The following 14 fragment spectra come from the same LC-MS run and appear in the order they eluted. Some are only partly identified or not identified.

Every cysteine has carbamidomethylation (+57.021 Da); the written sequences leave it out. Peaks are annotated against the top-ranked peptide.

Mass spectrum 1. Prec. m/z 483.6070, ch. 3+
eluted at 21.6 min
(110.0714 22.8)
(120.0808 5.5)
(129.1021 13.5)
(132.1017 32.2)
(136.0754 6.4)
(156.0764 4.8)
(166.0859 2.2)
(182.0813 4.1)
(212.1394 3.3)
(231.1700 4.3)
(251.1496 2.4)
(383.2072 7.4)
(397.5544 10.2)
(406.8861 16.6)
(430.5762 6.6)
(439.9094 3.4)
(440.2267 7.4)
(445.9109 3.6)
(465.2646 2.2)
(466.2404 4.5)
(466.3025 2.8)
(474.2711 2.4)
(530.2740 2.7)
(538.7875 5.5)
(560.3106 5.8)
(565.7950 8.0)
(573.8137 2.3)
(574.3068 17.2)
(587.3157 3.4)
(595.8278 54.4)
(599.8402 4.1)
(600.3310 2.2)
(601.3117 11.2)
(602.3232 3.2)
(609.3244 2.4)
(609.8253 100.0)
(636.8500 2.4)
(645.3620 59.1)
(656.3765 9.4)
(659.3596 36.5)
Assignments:
  110.0714 imm(H)
  132.1017 y1+
  231.1700 y2+
  251.1496 b2+
  465.2646 b7-H2O++
  474.2711 b7++
  530.2740 b8-NH3++
  538.7875 b8++
  565.7950 b9-NH3++
  574.3068 b9++
  599.8402 y10++
  601.3117 b10-NH3++
  609.8253 b10++
  645.3620 b5-H2O+
  656.3765 y11++
  659.3596 b11++
Top hit: HLRQQQREAAVL (firm)
Formula: C61H105N23O18; Matched intensity: 64%; Bonds covered: 7 of 11; Source protein: Malonyl-CoA decarboxylase, mitochondrial (MLYCD, O95822); Species: Homo sapiens; Residues whose order the peaks leave open: R3-R7

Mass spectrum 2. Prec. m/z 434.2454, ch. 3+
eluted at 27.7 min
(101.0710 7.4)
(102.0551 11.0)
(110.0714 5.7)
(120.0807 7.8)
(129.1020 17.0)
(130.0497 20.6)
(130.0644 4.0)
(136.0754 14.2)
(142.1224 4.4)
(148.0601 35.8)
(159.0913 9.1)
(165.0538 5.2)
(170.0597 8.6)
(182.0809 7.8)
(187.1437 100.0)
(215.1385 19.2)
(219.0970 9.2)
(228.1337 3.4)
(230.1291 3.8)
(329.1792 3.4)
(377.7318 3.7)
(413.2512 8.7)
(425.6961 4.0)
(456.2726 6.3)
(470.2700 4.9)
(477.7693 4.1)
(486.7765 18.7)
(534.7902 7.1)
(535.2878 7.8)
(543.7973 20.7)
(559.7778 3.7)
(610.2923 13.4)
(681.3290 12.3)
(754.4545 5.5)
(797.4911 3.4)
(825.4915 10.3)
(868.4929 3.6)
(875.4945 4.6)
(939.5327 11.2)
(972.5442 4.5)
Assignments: no assignments
Top hit: unknown

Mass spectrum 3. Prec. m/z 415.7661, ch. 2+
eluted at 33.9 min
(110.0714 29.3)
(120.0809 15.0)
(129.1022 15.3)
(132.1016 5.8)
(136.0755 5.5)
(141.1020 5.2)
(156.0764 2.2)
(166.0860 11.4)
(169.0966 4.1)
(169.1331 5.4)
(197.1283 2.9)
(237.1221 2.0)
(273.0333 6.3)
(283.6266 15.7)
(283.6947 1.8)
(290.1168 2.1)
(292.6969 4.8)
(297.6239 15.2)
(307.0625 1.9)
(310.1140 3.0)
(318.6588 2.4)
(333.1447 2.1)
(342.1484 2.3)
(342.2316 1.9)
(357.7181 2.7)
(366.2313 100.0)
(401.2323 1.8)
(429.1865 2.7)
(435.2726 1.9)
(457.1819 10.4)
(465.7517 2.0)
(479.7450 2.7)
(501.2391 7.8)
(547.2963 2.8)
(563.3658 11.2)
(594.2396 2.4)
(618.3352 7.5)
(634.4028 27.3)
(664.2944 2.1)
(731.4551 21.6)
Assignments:
  120.0809 imm(F)
  141.1020 int. PA-CO
  166.0860 y1+
  169.0966 int. PA
  169.1331 a2+
  197.1283 b2+
  357.7181 y6-NH3++
  366.2313 y6++
  435.2726 y3+
  563.3658 y4+
  634.4028 y5+
  731.4551 y6+
Top hit: VPAKRLF (good)
Formula: C40H67N11O8; Matched intensity: 56%; Bonds covered: 5 of 6; Source protein: Acyl-coenzyme A thioesterase 8 (ACOT8, O14734); Species: Homo sapiens; Residues whose order the peaks leave open: R5-L6

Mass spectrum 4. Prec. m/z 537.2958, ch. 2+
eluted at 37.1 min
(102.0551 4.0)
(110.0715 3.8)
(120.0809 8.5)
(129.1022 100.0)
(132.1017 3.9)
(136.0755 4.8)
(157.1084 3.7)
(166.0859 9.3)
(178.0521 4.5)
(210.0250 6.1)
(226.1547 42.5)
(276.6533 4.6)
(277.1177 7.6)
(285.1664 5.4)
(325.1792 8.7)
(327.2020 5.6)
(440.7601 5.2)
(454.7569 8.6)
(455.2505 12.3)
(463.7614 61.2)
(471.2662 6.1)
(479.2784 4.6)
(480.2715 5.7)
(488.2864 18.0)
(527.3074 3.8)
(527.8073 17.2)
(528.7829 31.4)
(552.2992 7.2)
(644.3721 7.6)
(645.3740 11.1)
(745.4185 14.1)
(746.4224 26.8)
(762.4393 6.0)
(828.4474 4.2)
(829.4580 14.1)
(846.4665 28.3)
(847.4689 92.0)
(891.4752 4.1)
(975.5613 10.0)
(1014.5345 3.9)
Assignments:
  102.0551 imm(E)
  120.0809 imm(F)
  166.0859 y1+
  276.6533 b4-NH3++
  277.1177 y2-H2O+
  285.1664 b2+
  325.1792 b5-NH3++
  454.7569 b7++
  528.7829 precursor-NH3++
  552.2992 b4-NH3+
  762.4393 b6-NH3+
  891.4752 b7-NH3+
Top hit: RQQRPLEF (tentative)

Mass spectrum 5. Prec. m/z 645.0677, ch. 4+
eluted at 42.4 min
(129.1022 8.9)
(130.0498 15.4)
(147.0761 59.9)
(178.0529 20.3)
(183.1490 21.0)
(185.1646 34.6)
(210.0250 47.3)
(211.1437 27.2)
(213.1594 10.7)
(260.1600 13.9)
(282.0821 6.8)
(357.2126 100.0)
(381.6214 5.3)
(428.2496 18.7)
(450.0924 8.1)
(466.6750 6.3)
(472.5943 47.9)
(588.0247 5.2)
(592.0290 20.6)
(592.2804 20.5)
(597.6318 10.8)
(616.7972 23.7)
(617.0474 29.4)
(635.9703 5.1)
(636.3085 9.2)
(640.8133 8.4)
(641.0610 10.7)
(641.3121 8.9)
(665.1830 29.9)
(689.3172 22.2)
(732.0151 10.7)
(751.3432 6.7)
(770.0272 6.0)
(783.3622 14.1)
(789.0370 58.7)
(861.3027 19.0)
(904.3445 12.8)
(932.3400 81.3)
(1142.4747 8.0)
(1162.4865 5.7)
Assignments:
  185.1646 a2+
  213.1594 b2+
  260.1600 y2+
  472.5943 y12+++
  592.0290 y20++++
  592.2804 y20++++ isotope
  597.6318 y15+++
  616.7972 y21++++
  617.0474 y21++++ isotope
  635.9703 y16+++
  636.3085 y16+++ isotope
  640.8133 precursor-NH3++++
  641.0610 precursor-NH3++++ isotope
  641.3121 precursor-NH3++++ 2nd isotope
  689.3172 y17+++
  732.0151 y18+++
  770.0272 y19+++
  789.0370 y20+++
  1162.4865 b10+
Top hit: LVGNKCDMEDERVVSSERGRQL (good)
Formula: C103H177N35O38S2; Matched intensity: 41%; Bonds covered: 9 of 21; Source protein: Ras-related protein Rab-3A (RAB3A, P20336); Species: Homo sapiens; Residues whose order the peaks leave open: M8-D10, E11-R20, Q21-L22

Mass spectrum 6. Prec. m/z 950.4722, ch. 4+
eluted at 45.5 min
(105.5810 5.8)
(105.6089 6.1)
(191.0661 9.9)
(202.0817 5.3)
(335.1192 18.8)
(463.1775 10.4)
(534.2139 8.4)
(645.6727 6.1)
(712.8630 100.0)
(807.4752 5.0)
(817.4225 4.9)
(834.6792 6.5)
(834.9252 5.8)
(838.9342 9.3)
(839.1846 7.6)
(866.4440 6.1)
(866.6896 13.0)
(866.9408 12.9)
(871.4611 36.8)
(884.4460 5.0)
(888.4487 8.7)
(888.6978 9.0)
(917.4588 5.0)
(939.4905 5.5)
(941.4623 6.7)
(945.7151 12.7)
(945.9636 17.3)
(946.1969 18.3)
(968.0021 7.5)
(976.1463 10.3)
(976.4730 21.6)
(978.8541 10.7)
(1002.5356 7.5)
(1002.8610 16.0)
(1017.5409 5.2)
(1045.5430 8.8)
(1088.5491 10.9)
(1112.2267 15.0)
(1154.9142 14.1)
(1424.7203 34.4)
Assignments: no assignments
Top hit: no peptide assigned

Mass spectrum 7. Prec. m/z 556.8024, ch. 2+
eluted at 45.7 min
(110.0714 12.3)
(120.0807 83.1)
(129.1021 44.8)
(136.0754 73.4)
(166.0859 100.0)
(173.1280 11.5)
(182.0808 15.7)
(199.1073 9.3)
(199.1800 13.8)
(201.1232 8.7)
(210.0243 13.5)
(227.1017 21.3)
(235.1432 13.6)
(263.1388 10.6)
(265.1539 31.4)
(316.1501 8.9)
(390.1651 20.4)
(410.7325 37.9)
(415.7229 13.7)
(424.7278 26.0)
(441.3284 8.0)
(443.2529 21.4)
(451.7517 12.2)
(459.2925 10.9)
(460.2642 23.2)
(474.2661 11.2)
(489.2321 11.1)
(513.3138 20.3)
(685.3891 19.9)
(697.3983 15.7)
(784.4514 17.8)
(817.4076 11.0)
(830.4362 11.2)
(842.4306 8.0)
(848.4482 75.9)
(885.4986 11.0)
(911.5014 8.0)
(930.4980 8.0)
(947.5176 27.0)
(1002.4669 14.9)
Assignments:
  120.0807 imm(F)
  136.0754 imm(Y)
  166.0859 y1+
  199.1073 int. TP
  227.1017 int. PE
  235.1432 int. YV-CO
  263.1388 int. YV
  265.1539 y2+
  390.1651 int. PEY
  415.7229 b7-H2O++
  424.7278 b7++
  459.2925 b4+
  474.2661 b8++
  489.2321 int. PEYV
  685.3891 b6+
  830.4362 b7-H2O+
  848.4482 b7+
  930.4980 b8-NH3+
  947.5176 b8+
Top hit: KKTTPEYVF (good)
Formula: C53H81N11O15; Matched intensity: 63%; Bonds covered: 4 of 8; Residues whose order the peaks leave open: K1-T4, P5-E6

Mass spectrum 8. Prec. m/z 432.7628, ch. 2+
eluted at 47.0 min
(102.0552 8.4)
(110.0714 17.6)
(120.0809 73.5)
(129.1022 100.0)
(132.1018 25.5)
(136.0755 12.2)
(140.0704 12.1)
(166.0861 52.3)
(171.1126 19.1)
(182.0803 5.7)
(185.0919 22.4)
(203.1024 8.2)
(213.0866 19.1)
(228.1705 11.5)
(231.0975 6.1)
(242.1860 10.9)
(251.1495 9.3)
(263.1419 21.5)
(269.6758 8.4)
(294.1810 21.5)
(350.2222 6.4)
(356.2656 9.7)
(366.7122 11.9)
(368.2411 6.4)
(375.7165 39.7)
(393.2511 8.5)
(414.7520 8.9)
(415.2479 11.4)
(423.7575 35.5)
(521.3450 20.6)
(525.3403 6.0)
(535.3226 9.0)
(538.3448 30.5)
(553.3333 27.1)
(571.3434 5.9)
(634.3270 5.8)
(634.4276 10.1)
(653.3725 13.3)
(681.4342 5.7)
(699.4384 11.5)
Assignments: no assignments
Top hit: no confident match

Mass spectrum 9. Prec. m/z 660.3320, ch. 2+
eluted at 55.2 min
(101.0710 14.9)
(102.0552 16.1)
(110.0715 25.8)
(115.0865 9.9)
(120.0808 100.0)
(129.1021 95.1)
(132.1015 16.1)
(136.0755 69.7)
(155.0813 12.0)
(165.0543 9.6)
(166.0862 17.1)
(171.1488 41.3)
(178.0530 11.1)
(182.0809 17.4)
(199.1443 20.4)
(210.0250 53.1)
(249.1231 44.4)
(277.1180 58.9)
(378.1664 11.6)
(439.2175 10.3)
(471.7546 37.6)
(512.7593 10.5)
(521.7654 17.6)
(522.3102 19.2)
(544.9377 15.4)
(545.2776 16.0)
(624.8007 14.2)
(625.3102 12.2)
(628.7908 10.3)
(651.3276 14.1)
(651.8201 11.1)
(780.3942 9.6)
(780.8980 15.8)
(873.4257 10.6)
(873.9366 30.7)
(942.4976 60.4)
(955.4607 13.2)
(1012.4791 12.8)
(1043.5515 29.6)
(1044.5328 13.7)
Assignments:
  101.0710 imm(Q)
  102.0552 imm(E)
  120.0808 imm(F)
  132.1015 y1+
  249.1231 a2+
  277.1180 b2+
  378.1664 b3+
  471.7546 y8++
  651.3276 precursor-H2O++
  651.8201 precursor-NH3++
  942.4976 y8+
  1043.5515 y9+
Top hit: FETPQQRDSVL (fair)

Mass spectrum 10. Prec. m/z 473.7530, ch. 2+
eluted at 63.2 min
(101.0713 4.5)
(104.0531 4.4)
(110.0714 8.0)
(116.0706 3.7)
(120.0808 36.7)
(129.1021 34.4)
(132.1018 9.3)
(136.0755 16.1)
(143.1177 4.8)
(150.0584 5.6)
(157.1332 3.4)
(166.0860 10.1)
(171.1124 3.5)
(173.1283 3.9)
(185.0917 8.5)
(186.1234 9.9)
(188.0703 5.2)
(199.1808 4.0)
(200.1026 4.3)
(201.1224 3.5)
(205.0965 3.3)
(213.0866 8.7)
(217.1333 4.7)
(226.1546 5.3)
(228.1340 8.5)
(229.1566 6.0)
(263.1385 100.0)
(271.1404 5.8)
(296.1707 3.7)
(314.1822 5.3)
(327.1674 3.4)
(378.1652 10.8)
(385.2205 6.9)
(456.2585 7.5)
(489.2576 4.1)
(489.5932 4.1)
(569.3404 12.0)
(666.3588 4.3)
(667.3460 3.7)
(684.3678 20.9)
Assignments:
  101.0713 imm(Q)
  120.0808 imm(F)
  166.0860 y1+
  185.0917 int. DP-CO
  186.1234 b2+
  200.1026 int. QA
  213.0866 int. DP
  263.1385 y2+
  271.1404 int. QAA
  296.1707 b3-H2O+
  314.1822 b3+
  378.1652 y3+
  385.2205 b4+
  456.2585 b5+
  569.3404 b6+
  666.3588 b7-H2O+
  667.3460 b7-NH3+
  684.3678 b7+
Top hit: GKQAALDPF (firm)
Formula: C43H67N11O13; Matched intensity: 64%; Bonds covered: 7 of 8; Source protein: Receptor-type tyrosine-protein phosphatase zeta (PTPRZ1, P23471); Species: Homo sapiens; Residues whose order the peaks leave open: G1-K2

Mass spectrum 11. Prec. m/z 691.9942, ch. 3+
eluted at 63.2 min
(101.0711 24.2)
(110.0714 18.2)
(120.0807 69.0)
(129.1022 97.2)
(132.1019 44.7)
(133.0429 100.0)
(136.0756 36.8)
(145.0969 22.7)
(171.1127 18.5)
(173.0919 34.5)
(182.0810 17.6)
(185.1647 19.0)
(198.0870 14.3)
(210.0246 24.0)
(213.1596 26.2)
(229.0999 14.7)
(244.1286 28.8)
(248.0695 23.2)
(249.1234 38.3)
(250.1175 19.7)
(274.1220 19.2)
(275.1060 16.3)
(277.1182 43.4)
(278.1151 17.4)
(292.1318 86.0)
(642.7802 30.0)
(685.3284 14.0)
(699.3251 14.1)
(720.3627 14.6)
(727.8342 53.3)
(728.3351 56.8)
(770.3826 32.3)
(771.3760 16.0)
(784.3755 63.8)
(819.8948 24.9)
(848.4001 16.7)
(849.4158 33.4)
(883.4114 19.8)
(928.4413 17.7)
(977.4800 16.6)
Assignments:
  101.0711 imm(Q)
  110.0714 imm(H)
  120.0807 imm(F)
  132.1019 y1+
  133.0429 imm(C(cam))
  171.1127 int. LG
  248.0695 int. SC
  249.1234 a2+
  274.1220 y2-H2O+
  277.1182 b2+
  292.1318 y2+
  642.7802 b11++
  699.3251 b12++
  727.8342 b13++
  728.3351 b13++ isotope
  784.3755 b14++
  819.8948 b15++
  848.4001 b16++
  883.4114 b17-NH3++
Top hit: FEGQEKAHNQDLGLAGSCL (firm)
Formula: C87H136N26O31S; Matched intensity: 59%; Bonds covered: 9 of 18; Source protein: Collagen alpha-2(IV) chain (COL4A2, P08572); Species: Homo sapiens; Residues whose order the peaks leave open: F1-E2, G3-D11

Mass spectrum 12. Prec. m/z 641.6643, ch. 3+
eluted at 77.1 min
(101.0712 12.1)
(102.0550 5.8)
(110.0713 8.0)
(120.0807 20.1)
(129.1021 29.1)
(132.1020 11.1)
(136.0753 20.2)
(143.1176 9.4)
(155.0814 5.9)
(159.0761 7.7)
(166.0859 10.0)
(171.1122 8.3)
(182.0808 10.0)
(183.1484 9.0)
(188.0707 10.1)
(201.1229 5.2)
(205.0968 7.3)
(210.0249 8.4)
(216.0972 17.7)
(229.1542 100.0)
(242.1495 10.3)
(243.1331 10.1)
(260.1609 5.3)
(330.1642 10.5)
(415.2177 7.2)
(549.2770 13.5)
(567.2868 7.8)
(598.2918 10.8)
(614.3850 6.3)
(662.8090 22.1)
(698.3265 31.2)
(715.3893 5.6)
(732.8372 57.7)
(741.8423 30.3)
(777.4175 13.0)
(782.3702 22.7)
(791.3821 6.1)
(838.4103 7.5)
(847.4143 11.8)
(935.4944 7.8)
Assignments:
  102.0550 imm(E)
  110.0713 imm(H)
  132.1020 y1+
  143.1176 a2+
  159.0761 int. AS
  171.1122 b2+
  229.1542 y2+
  598.2918 b11++
  662.8090 b12++
  698.3265 b13++
  732.8372 b14-H2O++
  741.8423 b14++
  782.3702 b15-H2O++
  791.3821 b15++
Top hit: AVVSRVSDDHEEASVLPL (good)
Formula: C82H135N23O30; Matched intensity: 54%; Bonds covered: 8 of 17; Source protein: High affinity cAMP-specific and IBMX-insensitive 3',5'-cyclic phosphodiesterase 8B (PDE8B, O95263); Species: Homo sapiens; Residues whose order the peaks leave open: A1-V2, V3-E11

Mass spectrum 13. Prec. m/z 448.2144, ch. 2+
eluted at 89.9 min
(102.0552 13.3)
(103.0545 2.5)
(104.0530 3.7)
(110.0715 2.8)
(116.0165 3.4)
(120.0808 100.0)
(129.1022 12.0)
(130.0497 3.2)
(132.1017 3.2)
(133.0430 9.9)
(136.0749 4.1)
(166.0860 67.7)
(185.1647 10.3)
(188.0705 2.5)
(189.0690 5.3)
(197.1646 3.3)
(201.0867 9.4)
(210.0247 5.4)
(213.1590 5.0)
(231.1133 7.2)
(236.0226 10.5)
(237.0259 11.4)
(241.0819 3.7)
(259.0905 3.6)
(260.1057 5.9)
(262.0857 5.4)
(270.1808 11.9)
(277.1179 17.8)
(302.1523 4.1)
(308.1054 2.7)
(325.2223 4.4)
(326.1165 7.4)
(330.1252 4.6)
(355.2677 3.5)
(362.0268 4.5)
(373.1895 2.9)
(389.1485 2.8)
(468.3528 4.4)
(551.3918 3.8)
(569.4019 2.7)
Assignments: no assignments
Top hit: none found

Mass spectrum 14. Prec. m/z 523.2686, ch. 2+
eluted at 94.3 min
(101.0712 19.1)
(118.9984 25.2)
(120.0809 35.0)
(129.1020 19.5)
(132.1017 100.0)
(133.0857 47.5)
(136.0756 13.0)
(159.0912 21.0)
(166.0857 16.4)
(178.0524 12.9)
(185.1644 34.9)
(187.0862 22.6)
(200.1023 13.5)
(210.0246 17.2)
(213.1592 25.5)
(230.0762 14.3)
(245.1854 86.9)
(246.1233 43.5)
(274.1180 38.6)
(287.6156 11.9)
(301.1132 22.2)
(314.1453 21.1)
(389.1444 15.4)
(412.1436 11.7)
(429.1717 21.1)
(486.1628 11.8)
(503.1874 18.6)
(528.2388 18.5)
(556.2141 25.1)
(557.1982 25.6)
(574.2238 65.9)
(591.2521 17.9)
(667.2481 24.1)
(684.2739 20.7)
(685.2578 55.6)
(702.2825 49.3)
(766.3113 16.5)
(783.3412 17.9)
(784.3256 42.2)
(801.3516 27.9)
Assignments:
  101.0712 imm(Q)
  132.1017 y1+
  159.0912 imm(W)
  185.1644 int. VI-CO
  200.1023 int. AQ
  213.1592 int. VI
  230.0762 int. DN
  245.1854 y2+
  246.1233 a2+
  274.1180 b2+
  301.1132 int. DNA
  314.1453 int. NAQ
  389.1444 b3+
  429.1717 int. DNAQ
  486.1628 b4-NH3+
  503.1874 b4+
  556.2141 b5-H2O+
  557.1982 b5-NH3+
  574.2238 b5+
  684.2739 b6-H2O+
  685.2578 b6-NH3+
  702.2825 b6+
  783.3412 b7-H2O+
  784.3256 b7-NH3+
  801.3516 b7+
Top hit: SWDNAQVIL (tentative); else SWDNAQVLL (tentative)

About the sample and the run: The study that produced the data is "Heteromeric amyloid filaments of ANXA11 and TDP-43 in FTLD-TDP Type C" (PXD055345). Organism(s): Homo sapiens. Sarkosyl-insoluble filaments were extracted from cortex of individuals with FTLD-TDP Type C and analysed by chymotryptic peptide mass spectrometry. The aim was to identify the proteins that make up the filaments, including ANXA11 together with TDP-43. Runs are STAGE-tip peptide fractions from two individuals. Sample conditions: material: prefrontal cortex, sarkosyl-insoluble filament extract; clinical group: FTLD-TDP type C; extract: sarkosyl-insoluble, chymotrypsin digest; fraction: 2. Protease: chymotrypsin. Which instrument and fragmentation? Q Exactive Plus and HCD.